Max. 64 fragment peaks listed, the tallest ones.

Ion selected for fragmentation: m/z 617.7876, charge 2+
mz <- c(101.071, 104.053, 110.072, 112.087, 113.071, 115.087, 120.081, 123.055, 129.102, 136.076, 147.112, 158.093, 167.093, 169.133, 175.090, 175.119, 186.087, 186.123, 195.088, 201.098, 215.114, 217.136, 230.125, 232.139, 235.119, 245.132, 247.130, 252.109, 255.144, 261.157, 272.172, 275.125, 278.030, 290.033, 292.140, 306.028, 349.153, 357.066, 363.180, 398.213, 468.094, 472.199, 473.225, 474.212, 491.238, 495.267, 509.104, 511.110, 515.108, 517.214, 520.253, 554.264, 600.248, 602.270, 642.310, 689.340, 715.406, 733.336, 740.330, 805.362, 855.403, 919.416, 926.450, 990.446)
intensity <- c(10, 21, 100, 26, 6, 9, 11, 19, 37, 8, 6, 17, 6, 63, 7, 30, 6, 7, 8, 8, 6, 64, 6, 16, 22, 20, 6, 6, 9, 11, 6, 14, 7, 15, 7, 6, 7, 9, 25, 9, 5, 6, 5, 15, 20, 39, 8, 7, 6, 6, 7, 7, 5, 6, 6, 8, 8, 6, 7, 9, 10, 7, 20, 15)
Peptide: IMANYM(ox)PHNK (high)
Theoretical neutral mass: 1233.5634 Da; Error: -2.3 ppm; Share of listed intensity explained: 41%; Bond coverage: 8 of 9; Measured neutral mass: 1233.561 Da
Peak identities:
104.053: imm M
110.072: imm H
129.102: y1-H2O
136.076: imm Y
147.112: y1
217.136: a2
245.132: b2
261.157: y2
349.153: int(ANY)
398.213: y3
495.267: y4
642.310: y5
805.362: y6
919.416: y7
926.450: y8-CH4SO
990.446: y8

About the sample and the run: The protein sample was treated with trypsin for digestion. The instrument was Q Exactive HF, and the fragmentation method was HCD.